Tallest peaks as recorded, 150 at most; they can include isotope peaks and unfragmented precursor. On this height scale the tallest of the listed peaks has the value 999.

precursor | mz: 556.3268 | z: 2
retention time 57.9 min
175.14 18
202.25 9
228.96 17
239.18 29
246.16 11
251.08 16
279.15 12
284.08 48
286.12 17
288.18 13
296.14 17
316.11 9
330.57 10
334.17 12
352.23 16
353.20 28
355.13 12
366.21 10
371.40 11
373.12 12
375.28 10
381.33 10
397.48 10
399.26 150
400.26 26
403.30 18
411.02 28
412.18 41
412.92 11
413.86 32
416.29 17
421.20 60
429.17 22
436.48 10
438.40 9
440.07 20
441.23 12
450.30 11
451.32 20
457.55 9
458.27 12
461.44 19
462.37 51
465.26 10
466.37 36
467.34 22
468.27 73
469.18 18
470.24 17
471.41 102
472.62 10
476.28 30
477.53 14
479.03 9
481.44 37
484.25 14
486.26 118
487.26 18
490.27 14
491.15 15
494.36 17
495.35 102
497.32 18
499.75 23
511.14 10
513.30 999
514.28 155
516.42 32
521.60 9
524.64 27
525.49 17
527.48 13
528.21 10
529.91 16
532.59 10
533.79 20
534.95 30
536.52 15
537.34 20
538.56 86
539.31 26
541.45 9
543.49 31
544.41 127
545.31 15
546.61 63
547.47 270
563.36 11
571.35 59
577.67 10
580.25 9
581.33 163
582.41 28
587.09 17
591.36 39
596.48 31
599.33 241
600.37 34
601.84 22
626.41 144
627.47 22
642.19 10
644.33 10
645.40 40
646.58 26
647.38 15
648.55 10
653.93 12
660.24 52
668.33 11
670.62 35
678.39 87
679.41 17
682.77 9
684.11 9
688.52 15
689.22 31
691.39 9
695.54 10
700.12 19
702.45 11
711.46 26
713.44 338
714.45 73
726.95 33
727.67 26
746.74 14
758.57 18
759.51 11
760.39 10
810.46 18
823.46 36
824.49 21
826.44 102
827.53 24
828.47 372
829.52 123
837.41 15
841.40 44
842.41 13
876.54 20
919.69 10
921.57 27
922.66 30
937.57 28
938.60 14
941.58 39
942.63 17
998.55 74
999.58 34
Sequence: IGIDSLPQIR
P(correct): 0.99
PTMs: none
Theoretical neutral mass: 1110.6397 Da
Intensity explained: 61%
Bond coverage: 8 of 9
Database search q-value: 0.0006
From protein: Glutamine synthetase (SAMN02745229_04102, A0A1M6GJZ8)
Neutral mass: 1110.639 Da
Order not fixed by the main ion series: P7-Q8
Fragment ions: y4 513.30 | y7 828.47 | y6 713.44 | p-18^2 547.47 | b6 599.33 | b6-18 581.33 | y4 M+1 514.28 | b4 399.26 | y5 626.41 | y7 M+1 829.52 | b5 486.26 | y8^2 471.41 | y4-18 495.35 | b7-18 678.39 | y9 998.55 | b5-18 468.27 | y6 M+1 714.45 | a6 571.35 | y8 941.58 | b6 M+1 600.37 | y9 M+1 999.58 | b6-18 M+1 582.41 | b9 937.57 | b4 M+1 400.26 | y5 M+1 627.47 | b8 824.49 | b5 M+1 487.26 | b5-18 M+1 469.18 | b7-18 M+1 679.41 | y8 M+1 942.63 | b9 M+1 938.60

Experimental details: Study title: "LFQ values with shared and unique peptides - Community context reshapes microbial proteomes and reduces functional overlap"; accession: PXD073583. Sample conditions: medium: YCFA medium. Cleavage enzyme: trypsin. Which fragmentation method? CID. Fragment masses are of low resolution, good to about 0.5 m/z.